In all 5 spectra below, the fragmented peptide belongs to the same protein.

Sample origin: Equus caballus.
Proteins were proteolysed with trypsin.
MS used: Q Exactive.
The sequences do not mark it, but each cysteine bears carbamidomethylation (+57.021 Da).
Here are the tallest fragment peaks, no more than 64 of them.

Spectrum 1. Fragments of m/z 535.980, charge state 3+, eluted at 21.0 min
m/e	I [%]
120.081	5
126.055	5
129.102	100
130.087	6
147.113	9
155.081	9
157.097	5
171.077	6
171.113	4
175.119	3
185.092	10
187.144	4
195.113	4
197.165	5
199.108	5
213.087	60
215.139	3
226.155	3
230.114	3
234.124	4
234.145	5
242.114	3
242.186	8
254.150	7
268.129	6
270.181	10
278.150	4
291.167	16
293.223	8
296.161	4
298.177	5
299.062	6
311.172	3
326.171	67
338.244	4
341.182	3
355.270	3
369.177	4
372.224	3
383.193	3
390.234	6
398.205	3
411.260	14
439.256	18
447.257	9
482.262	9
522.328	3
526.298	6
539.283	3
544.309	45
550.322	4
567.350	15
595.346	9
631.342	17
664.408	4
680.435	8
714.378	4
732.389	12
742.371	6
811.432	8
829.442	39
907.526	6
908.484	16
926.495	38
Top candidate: LKPDLLPPTSPGVGSK
Estimated probability: 0.99
Could also be: none close
Ion assignments:
129.10  y(1)-H2O
130.09  y(1)-NH3
147.11  y(1)
234.15  y(2)
242.11  int(SPG)
242.19  b(2)
254.15  int(PGV)
278.15  int(PPT-H2O)
291.17  y(3)
296.16  int(PPT)
311.17  int(PGVG)
326.17  int(PDL)
341.18  int(KPD)
372.22  y(4)-H2O
383.19  int(PPTS)
390.23  y(4)
398.21  int(PGVGS)
439.26  int(PDLL)
447.26  y(5)
526.30  y(6)-H2O
539.28  int(PTSPGV)
544.31  y(6)
550.32  b(5)-NH3
567.35  b(5)
631.34  y(7)
680.44  b(6)
714.38  y(8)-H2O
732.39  y(8)
811.43  y(9)-H2O
829.44  y(9)
908.48  y(10)-H2O
926.50  y(10)

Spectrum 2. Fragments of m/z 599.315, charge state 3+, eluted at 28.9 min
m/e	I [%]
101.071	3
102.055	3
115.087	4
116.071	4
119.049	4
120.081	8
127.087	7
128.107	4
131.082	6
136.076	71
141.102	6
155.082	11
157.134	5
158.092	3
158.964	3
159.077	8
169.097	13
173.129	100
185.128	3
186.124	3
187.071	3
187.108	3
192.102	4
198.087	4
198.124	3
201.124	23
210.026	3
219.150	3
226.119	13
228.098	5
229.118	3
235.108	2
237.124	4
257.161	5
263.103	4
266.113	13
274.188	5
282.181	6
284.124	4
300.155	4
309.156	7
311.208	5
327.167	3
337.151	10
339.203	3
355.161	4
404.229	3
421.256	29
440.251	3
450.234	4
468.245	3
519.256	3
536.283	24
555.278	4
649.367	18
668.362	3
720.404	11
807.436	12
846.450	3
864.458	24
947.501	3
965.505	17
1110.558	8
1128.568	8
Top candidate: SLEGPALYTGSALDFVR
Estimated probability: 0.99
Could also be: none close
Ion assignments:
102.06  immonium E
120.08  immonium F
127.09  int(GP-CO)
131.08  int(TG-CO)
136.08  immonium Y
141.10  int(PA-CO)
155.08  int(GP)
157.13  int(AL-CO)
158.09  y(1)-NH3
159.08  int(TG)
169.10  int(PA)
173.13  a(2)
185.13  int(AL)
187.07  int(EG)
201.12  b(2)
226.12  int(GPA)
229.12  int(LD)
235.11  int(DF-CO)
257.16  y(2)-NH3
263.10  int(DF)
266.11  int(EGP-H2O)
274.19  y(2)
282.18  int(PAL)
284.12  int(EGP)
300.16  int(LEG)
339.20  int(GPAL)
355.16  int(EGPA)
421.26  y(3)
519.26  y(4)-NH3
536.28  y(4)
555.28  b(6)
649.37  y(5)
668.36  b(7)
720.40  y(6)
807.44  y(7)
846.45  y(8)-H2O
864.46  y(8)
947.50  y(9)-H2O
965.51  y(9)
1110.56  y(10)-H2O
1128.57  y(10)

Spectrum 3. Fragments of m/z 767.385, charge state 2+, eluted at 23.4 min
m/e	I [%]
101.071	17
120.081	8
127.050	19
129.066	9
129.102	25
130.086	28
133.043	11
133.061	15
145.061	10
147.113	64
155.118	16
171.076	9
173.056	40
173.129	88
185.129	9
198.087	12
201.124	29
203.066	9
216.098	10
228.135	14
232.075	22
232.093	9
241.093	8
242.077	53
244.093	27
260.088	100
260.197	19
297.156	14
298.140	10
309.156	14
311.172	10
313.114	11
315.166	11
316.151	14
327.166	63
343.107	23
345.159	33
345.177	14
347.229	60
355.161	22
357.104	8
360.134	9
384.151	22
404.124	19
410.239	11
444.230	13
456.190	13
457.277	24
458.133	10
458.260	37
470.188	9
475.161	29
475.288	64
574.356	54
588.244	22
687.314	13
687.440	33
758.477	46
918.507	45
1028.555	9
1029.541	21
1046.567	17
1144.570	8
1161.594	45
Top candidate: GDSIDQCALVQSIK
Estimated probability: 0.99
Could also be: none close
Ion assignments:
101.07  immonium Q
129.10  y(1)-H2O
130.09  y(1)-NH3
133.04  immonium C(cam)
145.06  a(2)
147.11  y(1)
173.06  b(2)
173.13  int(SI-CO)
185.13  int(AL)
198.09  int(QS-H2O)
201.12  int(SI)
203.07  int(DS)
216.10  int(QS)
228.14  int(VQ)
232.08  int(CA)
232.09  a(3)
242.08  b(3)-H2O
244.09  int(DQ)
260.09  b(3)
260.20  y(2)
297.16  int(VQS-H2O)
298.14  int(DSI-H2O)
315.17  int(VQS)
316.15  int(DSI)
345.16  int(CAL)
347.23  y(3)
355.16  b(4)-H2O
360.13  int(QCA)
404.12  int(DQC)
444.23  int(CALV)
457.28  y(4)-H2O
458.26  y(4)-NH3
470.19  b(5)-H2O
475.16  int(DQCA)
475.29  y(4)
574.36  y(5)
687.44  y(6)
758.48  y(7)
918.51  y(8)
1028.56  y(9)-H2O
1029.54  y(9)-NH3
1046.57  y(9)
1144.57  y(10)-NH3
1161.59  y(10)

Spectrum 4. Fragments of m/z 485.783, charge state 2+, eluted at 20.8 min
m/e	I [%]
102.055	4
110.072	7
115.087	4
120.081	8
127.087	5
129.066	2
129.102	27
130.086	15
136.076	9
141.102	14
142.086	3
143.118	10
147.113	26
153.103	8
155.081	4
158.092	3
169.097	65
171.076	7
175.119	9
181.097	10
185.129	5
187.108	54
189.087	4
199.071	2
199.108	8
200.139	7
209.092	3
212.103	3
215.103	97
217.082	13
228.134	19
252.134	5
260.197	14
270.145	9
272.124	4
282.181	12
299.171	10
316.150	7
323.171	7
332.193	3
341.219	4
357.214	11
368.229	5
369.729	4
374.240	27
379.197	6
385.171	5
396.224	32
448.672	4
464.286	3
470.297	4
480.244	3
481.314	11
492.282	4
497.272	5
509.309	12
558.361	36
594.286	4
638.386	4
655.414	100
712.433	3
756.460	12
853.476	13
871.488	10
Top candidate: VDTPALNLK
Estimated probability: 0.99
Could also be: none close
Ion assignments:
129.10  y(1)-H2O
130.09  y(1)-NH3
141.10  int(PA-CO)
147.11  y(1)
169.10  int(PA)
181.10  int(TP-H2O)
185.13  int(AL)
187.11  a(2)
189.09  int(DT-CO)
199.07  int(DT-H2O)
199.11  int(TP)
200.14  int(LN-CO)
215.10  b(2)
217.08  int(DT)
228.13  int(LN)
252.13  int(TPA-H2O)
260.20  y(2)
270.15  int(TPA)
282.18  int(PAL)
299.17  int(ALN)
316.15  b(3)
341.22  int(LNL)
357.21  y(3)-NH3
369.73  y(7)-H2O++
374.24  y(3)
385.17  int(DTPA)
396.22  int(PALN)
470.30  y(4)-NH3
509.31  int(PALNL)
558.36  y(5)
638.39  y(6)-NH3
655.41  y(6)
756.46  y(7)
853.48  y(8)-H2O
871.49  y(8)

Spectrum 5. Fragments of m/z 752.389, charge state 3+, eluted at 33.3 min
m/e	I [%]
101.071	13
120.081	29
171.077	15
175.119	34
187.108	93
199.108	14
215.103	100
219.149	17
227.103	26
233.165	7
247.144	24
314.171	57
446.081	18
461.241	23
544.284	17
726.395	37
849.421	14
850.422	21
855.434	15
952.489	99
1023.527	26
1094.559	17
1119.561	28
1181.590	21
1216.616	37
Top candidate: DVVFLIDGSQSAAPEFQYIR
Estimated probability: 0.90
Could also be: none close
Ion assignments:
101.07  immonium Q
120.08  immonium F
175.12  y(1)
187.11  a(2)
199.11  int(PE-CO)
215.10  b(2)
219.15  int(VF-CO)
227.10  int(PE)
247.14  int(VF)
314.17  b(3)
461.24  b(4)
726.40  y(5)
855.43  y(6)
952.49  y(7)
1023.53  y(8)
1094.56  y(9)
1181.59  y(10)

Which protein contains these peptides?
Collagen alpha-3(VI) chain (COL6A3, A0A5F5PTP6).